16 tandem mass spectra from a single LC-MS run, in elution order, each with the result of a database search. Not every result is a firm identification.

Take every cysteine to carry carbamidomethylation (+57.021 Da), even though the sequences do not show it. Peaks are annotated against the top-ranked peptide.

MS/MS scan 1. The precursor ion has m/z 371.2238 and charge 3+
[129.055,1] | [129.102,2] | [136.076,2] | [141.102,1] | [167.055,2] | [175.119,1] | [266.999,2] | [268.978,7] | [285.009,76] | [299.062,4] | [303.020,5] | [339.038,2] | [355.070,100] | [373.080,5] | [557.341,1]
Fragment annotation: 175.12 [y1]; 557.34 [y5]
Leading candidate: K[GG]SPKPTALR (prob. 45%); KSPK[GG]PTALR (prob. 45%)

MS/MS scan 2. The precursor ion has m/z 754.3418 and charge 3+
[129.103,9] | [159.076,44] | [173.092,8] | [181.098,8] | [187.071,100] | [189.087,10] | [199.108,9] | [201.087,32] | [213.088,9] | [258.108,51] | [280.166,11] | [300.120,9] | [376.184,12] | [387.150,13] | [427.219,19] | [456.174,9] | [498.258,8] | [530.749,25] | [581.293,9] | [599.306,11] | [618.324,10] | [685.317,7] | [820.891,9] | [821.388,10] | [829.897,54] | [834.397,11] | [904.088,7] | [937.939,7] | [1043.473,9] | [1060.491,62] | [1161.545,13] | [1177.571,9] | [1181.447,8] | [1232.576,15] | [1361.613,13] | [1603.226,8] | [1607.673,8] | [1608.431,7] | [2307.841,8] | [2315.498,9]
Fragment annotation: 376.18 [y3]; 618.32 [y4]; 834.40 [y6]; 1060.49 [y8]; 530.75 [y8^2+]; 1161.55 [y9]; 1232.58 [y10]; 1361.61 [y11]; 829.90 [y14^2+]; 937.94 [y16^2+]; 187.07 [b2]; 258.11 [b3]; 387.15 [b4]; 1043.47 [y8-17]; 820.89 [y14-18^2+]; 821.39 [y14-17^2+]; 456.17 [b5-18]; 159.08 [a2]; 173.09 [int(AT)]; 181.10 [int(PT-18)]; 199.11 [int(PT)]; 201.09 [int(AE)]; 427.22 [int(EPTV)]; 498.26 [int(PTVEA)]; 599.31 [int(PTVEAT)]; 685.32 [int(PESEK[GG])]
Leading candidate: DAAESEPTVEATPESEK[GG]KDN (prob. 95%)

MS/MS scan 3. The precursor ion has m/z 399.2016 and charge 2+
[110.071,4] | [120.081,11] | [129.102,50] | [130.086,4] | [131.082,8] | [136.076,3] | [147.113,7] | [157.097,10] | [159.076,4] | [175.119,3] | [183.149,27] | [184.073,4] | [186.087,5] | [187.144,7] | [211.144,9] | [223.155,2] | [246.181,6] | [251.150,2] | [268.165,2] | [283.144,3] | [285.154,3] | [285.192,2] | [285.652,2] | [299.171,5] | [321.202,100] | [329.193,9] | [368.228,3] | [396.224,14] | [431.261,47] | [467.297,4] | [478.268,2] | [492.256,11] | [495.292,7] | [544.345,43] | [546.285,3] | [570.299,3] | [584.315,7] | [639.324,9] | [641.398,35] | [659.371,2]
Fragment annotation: 175.12 [y1]; 329.19 [y3]; 492.26 [y4]; 639.32 [y5]; 159.08 [b2]; 131.08 [a2]; 120.08 [imm F]; 136.08 [imm Y]
Leading candidate: SAFYGPR (prob. 90%)

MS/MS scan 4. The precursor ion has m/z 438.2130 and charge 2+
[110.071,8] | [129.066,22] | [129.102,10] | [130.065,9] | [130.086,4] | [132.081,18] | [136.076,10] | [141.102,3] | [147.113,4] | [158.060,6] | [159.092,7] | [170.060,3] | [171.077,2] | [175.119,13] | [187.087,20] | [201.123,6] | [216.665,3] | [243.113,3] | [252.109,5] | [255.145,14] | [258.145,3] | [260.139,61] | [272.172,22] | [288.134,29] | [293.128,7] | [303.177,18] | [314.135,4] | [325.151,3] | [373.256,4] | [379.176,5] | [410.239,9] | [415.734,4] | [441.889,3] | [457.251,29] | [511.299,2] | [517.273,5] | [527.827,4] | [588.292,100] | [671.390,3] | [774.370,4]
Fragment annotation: 175.12 [y1]; 272.17 [y2]; 457.25 [y4]; 588.29 [y5]; 774.37 [y6]; 288.13 [b2]; 255.15 [y2-17]; 379.18 [y6-17^2+]; 260.14 [a2]; 159.09 [imm W]
Leading candidate: TWMGQPR (prob. 98%)

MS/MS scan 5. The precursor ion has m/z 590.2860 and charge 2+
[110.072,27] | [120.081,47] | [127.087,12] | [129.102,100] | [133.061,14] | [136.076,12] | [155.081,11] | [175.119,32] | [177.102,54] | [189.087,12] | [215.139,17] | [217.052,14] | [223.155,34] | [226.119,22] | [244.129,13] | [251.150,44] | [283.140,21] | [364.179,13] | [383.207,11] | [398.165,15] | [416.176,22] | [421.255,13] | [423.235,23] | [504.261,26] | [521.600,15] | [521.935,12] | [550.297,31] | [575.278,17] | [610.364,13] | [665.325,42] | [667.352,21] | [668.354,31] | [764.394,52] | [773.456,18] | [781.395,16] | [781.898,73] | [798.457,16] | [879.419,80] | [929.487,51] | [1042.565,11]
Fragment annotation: 175.12 [y1]; 421.26 [y3]; 550.30 [y4]; 665.33 [y5]; 764.39 [y6]; 879.42 [y7]; 504.26 [y8^2+]; 416.18 [b4]; 283.14 [b3-18]; 398.17 [b4-18]; 120.08 [imm F]
Leading candidate: GDKDVDEVFR (prob. 99%)

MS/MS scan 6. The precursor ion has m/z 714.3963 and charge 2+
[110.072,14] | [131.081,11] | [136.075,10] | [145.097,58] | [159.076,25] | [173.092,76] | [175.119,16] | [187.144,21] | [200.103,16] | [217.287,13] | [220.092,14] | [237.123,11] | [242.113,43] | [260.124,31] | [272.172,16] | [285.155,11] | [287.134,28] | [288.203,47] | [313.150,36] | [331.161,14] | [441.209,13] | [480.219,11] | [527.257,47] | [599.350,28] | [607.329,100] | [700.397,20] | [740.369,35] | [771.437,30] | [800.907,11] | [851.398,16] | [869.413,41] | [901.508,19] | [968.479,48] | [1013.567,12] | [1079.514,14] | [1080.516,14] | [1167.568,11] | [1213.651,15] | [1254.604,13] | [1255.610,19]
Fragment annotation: 901.51 [y8]; 1213.65 [y12]; 607.33 [y12^2+]; 187.14 [a2]
Leading candidate: TLPGSAAETSIRPK (prob. 60%)

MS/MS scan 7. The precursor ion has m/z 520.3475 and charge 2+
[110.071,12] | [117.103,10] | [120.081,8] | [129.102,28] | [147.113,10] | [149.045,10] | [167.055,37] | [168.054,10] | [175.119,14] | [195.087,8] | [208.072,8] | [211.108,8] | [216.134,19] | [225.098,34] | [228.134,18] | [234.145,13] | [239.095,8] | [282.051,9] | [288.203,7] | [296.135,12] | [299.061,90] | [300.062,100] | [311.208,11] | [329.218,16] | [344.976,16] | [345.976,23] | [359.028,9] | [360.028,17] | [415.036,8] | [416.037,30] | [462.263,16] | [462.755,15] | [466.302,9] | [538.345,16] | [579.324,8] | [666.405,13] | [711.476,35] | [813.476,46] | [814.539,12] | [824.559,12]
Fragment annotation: 147.11 [y1]; 711.48 [y7]; 824.56 [y8]; 216.13 [b2]; 329.22 [b3]; 129.10 [y1-18]; 311.21 [b3-18]
Leading candidate: SKLPVGVIVK (prob. 90%)

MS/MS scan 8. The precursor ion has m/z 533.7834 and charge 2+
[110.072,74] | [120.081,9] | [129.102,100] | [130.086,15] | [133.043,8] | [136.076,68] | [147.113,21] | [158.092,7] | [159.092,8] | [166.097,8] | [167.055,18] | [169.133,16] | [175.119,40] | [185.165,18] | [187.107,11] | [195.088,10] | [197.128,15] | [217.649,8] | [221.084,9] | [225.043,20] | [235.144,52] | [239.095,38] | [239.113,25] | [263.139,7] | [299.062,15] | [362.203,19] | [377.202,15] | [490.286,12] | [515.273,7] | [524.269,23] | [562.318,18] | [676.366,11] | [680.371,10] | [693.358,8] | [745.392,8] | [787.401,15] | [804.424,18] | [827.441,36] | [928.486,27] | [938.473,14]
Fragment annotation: 147.11 [y1]; 377.20 [y3]; 490.29 [y4]; 676.37 [y5]; 804.42 [y6]; 263.14 [b2]; 129.10 [y1-18]; 130.09 [y1-17]; 787.40 [y6-17]; 235.14 [a2]; 136.08 [imm Y]; 159.09 [imm W]
Leading candidate: YVQWITEK (prob. 99%)

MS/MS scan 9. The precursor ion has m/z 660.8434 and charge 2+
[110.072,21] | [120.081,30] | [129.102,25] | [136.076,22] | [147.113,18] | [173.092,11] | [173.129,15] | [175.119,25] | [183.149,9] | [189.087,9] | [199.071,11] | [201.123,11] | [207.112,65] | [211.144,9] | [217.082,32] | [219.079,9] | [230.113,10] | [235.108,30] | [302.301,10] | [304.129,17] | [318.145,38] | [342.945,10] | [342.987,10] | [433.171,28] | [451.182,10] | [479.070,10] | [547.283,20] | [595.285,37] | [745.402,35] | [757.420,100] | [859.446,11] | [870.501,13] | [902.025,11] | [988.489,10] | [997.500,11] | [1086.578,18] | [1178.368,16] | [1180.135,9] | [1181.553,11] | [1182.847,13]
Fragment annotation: 147.11 [y1]; 547.28 [y5]; 757.42 [y7]; 870.50 [y8]; 1086.58 [y10]; 235.11 [b2]; 451.18 [b4]; 129.10 [y1-18]; 304.13 [b3-18]; 433.17 [b4-18]; 207.11 [a2]; 183.15 [int(LP-28)]; 189.09 [int(SE-28)]; 199.07 [int(SE-18)]; 211.14 [int(LP)]; 217.08 [int(SE)]; 230.11 [int(QT)]; 120.08 [imm F]
Leading candidate: SFSELPIGQTNK (prob. 90%)

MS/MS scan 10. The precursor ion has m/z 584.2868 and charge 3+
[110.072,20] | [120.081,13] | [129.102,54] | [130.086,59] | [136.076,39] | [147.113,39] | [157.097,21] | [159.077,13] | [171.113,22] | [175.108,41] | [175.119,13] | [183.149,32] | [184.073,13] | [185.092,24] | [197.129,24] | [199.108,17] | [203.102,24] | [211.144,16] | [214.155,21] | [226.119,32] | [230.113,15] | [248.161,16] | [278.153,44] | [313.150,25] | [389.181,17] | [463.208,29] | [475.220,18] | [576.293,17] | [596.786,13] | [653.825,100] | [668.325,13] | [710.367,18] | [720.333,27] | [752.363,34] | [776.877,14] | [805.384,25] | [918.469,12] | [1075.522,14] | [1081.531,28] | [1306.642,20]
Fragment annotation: 147.11 [y1]; 278.15 [y2]; 752.36 [y6]; 720.33 [y13^2+]; 776.88 [y14^2+]; 199.11 [b2]; 129.10 [y1-18]; 130.09 [y1-17]; 171.11 [a2]; 230.11 [int(SAA)]; 475.22 [int(PVYD)]; 110.07 [imm H]; 136.08 [imm Y]
Leading candidate: TPLSAAGHTYPVYDMK (prob. 90%)
Apparently also in the isolation window: TTQLPQYLHEAGYTK [z=3] - 203.10 [b2]; 248.16 [y2]; 668.33 [y6]; 805.38 [y7]; 918.47 [y8]; 1081.53 [y9]; 1306.64 [y11]

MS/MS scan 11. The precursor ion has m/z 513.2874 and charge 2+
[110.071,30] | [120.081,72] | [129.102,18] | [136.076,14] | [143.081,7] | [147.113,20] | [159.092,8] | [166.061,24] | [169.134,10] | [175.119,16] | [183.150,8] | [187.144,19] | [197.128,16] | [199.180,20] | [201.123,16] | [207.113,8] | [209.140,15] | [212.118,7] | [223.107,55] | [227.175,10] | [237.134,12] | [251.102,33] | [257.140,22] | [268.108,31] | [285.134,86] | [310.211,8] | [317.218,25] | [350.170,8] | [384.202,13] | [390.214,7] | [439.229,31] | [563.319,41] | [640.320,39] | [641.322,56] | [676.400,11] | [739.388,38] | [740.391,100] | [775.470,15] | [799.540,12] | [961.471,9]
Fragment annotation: 147.11 [y1]; 563.32 [y5]; 676.40 [y6]; 775.47 [y7]; 251.10 [b2]; 350.17 [b3]; 129.10 [y1-18]; 223.11 [a2]; 310.21 [int(VIP)]; 120.08 [imm F]; 136.08 [imm Y]
Leading candidate: SYVIPTAFK (prob. 99%)

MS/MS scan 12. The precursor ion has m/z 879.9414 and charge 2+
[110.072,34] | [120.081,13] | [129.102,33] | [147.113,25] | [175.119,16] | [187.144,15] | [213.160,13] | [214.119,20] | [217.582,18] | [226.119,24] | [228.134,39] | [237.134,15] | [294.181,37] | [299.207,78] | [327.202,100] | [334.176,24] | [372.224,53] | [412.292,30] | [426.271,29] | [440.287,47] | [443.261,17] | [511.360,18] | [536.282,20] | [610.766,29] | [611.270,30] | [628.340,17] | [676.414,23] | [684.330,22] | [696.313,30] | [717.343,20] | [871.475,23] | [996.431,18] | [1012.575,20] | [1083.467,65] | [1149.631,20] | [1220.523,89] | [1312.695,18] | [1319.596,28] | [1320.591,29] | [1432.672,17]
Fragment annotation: 147.11 [y1]; 294.18 [y2]; 536.28 [y5]; 696.31 [y6]; 996.43 [y8]; 1083.47 [y9]; 1220.52 [y10]; 610.77 [y10^2+]; 1319.60 [y11]; 1432.67 [y12]; 228.13 [b3]; 327.20 [b4]; 440.29 [b5]; 676.41 [b7]; 129.10 [y1-18]; 299.21 [a4]; 412.29 [a5]; 213.16 [int(VL)]; 214.12 [int(GGV)]; 237.13 [int(VH)]; 110.07 [imm H]; 120.08 [imm F]; 611.27 [y10^2+ M+1]; 1320.59 [y11 M+1]
Leading candidate: LGGVLVHSNWCGGQFK (prob. 99%)
Apparently also in the isolation window: YGLIYHASLIGQAPQK [z=2] - 334.18 [b3]; 372.22 [y3]; 443.26 [y4]; 628.34 [y6]; 1012.58 [y10]; 1149.63 [y11]; 1312.70 [y12]

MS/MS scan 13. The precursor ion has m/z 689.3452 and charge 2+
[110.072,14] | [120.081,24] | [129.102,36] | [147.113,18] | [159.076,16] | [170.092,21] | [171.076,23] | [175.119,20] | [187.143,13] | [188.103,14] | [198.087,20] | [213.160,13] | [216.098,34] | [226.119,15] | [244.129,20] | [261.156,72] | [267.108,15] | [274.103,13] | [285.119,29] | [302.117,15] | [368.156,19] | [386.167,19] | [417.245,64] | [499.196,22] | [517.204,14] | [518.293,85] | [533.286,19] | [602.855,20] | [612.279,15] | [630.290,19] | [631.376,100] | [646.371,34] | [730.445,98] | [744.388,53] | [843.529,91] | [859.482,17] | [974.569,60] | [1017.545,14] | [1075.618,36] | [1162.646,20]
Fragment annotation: 175.12 [y1]; 533.29 [y4]; 646.37 [y5]; 859.48 [y7]; 1017.55 [y9]; 159.08 [b2]; 274.10 [b3]
Leading candidate: TGDSGTNVLMNLR (prob. 90%)
Apparently also in the isolation window: GGTSTMLVLTGVNK [z=2] - 147.11 [y1]; 216.10 [b3]; 261.16 [y2]; 417.25 [y4]; 518.29 [y5]; 631.38 [y6]; 730.45 [y7]; 843.53 [y8]; 974.57 [y9]; 1075.62 [y10]; 1162.65 [y11]

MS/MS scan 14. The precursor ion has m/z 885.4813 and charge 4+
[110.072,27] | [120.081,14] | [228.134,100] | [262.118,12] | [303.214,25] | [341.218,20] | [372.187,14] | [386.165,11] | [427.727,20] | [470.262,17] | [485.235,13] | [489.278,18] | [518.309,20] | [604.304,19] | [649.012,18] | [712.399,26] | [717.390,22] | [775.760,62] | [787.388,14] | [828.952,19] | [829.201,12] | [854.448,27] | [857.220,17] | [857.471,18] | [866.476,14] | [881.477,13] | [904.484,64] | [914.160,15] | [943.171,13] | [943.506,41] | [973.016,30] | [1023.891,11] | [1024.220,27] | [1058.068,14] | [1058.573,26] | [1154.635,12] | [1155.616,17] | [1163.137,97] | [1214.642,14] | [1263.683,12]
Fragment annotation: 303.21 [y2]; 489.28 [y4]; 604.30 [y5]; 717.39 [y6]; 854.45 [y7]; 427.73 [y7^2+]; 1155.62 [y10]; 904.48 [y16^2+]; 973.02 [y17^2+]; 649.01 [y17^3+]; 1058.07 [y19^2+]; 1163.14 [y21^2+]; 775.76 [y21^3+]; 914.16 [y26^3+]; 943.17 [y27^3+]; 1023.89 [y28^3+]; 228.13 [b2]; 341.22 [b3]; 470.26 [b4]; 712.40 [b5]; 1214.64 [b11]; 866.48 [b16^2+]; 1154.64 [y21-17^2+]; 857.47 [b16-18^2+]; 372.19 [int(EK[GG])]; 518.31 [int(PIGIH)]; 110.07 [imm H]; 943.51 [y27^3+ M+1]; 1024.22 [y28^3+ M+1]; 1058.57 [y19^2+ M+1]
Leading candidate: LNIEK[GG]SSGATVPIGIHPSNLQITSLHLDADRK (prob. 90%)

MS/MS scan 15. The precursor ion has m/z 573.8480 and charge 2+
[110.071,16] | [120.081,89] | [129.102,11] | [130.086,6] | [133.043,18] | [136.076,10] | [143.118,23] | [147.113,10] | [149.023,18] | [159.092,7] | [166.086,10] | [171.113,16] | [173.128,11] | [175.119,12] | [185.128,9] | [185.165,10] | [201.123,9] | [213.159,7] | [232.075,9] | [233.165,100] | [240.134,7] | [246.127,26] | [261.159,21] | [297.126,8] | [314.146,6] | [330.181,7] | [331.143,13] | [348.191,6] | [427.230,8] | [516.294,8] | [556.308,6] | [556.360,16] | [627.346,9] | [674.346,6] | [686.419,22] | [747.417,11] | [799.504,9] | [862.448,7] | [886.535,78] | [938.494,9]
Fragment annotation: 147.11 [y1]; 686.42 [y6]; 799.50 [y7]; 886.54 [y8]; 261.16 [b2]; 348.19 [b3]; 129.10 [y1-18]; 130.09 [y1-17]; 556.31 [y5-17]; 330.18 [b3-18]; 233.17 [a2]; 173.13 [int(IS-28)]; 185.13 [int(AI)]; 201.12 [int(IS)]; 314.15 [int(NQA)]; 427.23 [int(INQA)]; 120.08 [imm F]
Leading candidate: FISLINQAIK (prob. 90%)

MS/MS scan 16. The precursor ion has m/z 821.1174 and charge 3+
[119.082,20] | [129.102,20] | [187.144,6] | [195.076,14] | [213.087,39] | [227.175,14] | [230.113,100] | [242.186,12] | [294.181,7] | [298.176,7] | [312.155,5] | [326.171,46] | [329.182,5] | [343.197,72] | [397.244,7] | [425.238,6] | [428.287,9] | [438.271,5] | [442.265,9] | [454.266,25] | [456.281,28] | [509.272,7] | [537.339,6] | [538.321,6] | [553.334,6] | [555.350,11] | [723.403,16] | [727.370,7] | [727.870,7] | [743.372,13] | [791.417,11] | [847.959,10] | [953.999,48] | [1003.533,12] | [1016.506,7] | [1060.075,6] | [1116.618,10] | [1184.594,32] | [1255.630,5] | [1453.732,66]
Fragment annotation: 294.18 [y2]; 509.27 [y4]; 743.37 [y6]; 1016.51 [y9]; 1184.59 [y11]; 1255.63 [y12]; 1453.73 [y14]; 727.37 [y14^2+]; 791.42 [y15^2+]; 847.96 [y16^2+]; 954.00 [y18^2+]; 1003.53 [y19^2+]; 1060.08 [y20^2+]; 1116.62 [y21^2+]; 230.11 [b2]; 343.20 [b3]; 456.28 [b4]; 555.35 [b5]; 553.33 [b10^2+]; 129.10 [y1-18]; 213.09 [b2-17]; 326.17 [b3-17]; 438.27 [b4-18]; 537.34 [b5-18]; 538.32 [b5-17]; 428.29 [a4]; 227.18 [int(LL)]; 242.19 [int(IK)]; 312.16 [int(VPD)]; 425.24 [int(LVPD)]; 454.27 [int(PDIK)]; 727.87 [y14^2+ M+1]
Leading candidate: TQLLVPDIKPTAPASSVSFSQFK (prob. 99%)

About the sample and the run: The analysed material came from Phaffia rhodozyma. The sample was digested using trypsin. Spectra from Q Exactive HF-X, fragmentation method HCD.